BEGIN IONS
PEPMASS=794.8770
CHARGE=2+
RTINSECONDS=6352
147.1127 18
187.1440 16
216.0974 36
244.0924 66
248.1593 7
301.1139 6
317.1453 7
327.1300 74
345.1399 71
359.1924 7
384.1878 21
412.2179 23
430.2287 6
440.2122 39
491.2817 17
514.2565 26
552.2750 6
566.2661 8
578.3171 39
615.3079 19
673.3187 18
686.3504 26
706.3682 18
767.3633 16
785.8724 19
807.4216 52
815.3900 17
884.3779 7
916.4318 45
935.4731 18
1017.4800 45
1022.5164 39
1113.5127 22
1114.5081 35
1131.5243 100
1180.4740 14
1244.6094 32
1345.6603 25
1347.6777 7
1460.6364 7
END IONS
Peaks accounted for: 147.1127 y1; 248.1593 y2; 514.2565 y4; 615.3079 y5; 686.3504 y6; 815.3900 y7; 916.4318 y8; 1017.4800 y9; 1131.5243 y10; 566.2661 y10(2+); 1244.6094 y11; 1345.6603 y12; 244.0924 b2; 345.1399 b3; 673.3187 b6; 359.1924 y3-H2O; 1113.5127 y10-H2O; 1114.5081 y10-NH3; 327.1300 b3-H2O; 440.2122 b4-H2O; 216.0974 a2; 317.1453 a3; 785.8724 precursor-H2O(2+); 430.2287 int(TINT)
Call: [Carbamidomethyl]-ADTINTTEATHETK
Reliability: moderate, 75%
Measured neutral mass: 1587.739 Da

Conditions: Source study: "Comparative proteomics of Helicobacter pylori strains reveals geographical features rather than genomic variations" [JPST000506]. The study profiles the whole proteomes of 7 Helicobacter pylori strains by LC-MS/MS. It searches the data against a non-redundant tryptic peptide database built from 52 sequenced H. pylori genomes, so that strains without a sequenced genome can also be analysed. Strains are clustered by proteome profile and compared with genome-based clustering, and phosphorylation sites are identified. Conditions of this sample: organism: Helicobacter pylori. Protease: trypsin.